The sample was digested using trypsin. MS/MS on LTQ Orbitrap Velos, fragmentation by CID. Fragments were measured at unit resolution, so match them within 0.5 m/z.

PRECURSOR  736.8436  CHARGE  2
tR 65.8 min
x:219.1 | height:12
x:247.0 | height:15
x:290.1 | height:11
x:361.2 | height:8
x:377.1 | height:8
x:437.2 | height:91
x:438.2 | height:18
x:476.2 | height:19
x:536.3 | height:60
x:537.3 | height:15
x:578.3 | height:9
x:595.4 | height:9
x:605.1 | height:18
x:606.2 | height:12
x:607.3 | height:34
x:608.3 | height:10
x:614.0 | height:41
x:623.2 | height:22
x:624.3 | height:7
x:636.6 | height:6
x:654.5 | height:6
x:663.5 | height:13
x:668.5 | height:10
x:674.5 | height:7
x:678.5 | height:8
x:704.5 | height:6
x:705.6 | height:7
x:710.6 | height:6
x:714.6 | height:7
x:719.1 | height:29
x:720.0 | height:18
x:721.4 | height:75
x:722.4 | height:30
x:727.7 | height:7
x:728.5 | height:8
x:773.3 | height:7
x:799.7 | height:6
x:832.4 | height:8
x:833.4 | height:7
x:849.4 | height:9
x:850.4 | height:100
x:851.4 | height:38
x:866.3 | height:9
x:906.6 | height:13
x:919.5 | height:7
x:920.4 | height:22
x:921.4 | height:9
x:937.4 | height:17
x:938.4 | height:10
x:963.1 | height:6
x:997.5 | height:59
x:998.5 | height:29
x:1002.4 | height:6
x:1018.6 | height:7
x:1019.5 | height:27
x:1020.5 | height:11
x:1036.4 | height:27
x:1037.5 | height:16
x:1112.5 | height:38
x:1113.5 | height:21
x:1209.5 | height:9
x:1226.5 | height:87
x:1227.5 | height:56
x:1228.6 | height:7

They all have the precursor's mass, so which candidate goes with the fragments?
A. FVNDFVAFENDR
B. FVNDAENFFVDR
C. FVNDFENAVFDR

C fits best. Compare the matched b and y ions: 12 for A, 11 for B and 18 for C.

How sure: near certain
Explained peaks: {"290.1": "y2", "437.2": "y3", "536.3": "y4", "607.3": "y5", "721.4": "y6", "850.4": "y7", "997.5": "y8", "1112.5": "y9", "1226.5": "y10", "614.0": "y10^2", "663.5": "y11^2", "247.0": "b2", "361.2": "b3", "476.2": "b4", "623.2": "b5", "866.3": "b7", "937.4": "b8", "1036.4": "b9", "832.4": "y7-H2O", "1209.5": "y10-NH3", "849.4": "b7-NH3", "919.5": "b8-H2O", "920.4": "b8-NH3", "1018.6": "b9-H2O", "1019.5": "b9-NH3", "219.1": "a2", "595.4": "a5", "438.2": "y3 13C", "537.3": "y4 13C", "608.3": "y5 13C", "624.3": "b5 13C", "722.4": "y6 13C", "851.4": "y7 13C", "921.4": "b8-NH3 13C", "938.4": "b8 13C", "998.5": "y8 13C", "1020.5": "b9-NH3 13C", "1037.5": "b9 13C", "1113.5": "y9 13C", "1227.5": "y10 13C"}